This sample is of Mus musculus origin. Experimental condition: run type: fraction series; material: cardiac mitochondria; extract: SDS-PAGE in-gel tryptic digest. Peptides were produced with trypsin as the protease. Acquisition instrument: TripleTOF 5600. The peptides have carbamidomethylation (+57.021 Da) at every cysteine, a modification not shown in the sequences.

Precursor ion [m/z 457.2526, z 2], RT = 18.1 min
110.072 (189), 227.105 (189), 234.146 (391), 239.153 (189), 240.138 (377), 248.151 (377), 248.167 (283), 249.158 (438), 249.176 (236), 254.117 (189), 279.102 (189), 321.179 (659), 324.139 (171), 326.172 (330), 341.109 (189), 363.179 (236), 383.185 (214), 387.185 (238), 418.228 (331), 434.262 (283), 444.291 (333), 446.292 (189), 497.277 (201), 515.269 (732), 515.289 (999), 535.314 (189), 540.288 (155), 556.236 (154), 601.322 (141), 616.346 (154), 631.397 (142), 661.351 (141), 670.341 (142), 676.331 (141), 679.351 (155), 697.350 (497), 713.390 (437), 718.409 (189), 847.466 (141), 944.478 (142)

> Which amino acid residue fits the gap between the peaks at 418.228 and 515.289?
gap=97.061; residue=proline (P); residue mass=97.053

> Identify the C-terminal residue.
Lysine (K).

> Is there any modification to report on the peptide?
No modifications to list.

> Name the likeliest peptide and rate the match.
LSPTPPSSK (0.99)

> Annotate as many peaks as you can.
{"y2": 234.146, "y3": 321.179, "y4": 418.228, "y5": 515.289, "y6": 616.346, "y7": 713.390, "y5-H2O": 497.277}

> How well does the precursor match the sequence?
m/z (calc) = 457.2531; error = -1.1 ppm.

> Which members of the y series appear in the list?
y2, y3, y4, y5, y6 and y7.

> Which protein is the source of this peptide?
Nascent polypeptide-associated complex subunit alpha, muscle-specific form (Naca, P70670), residues 745 to 753.

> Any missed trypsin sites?
No, none.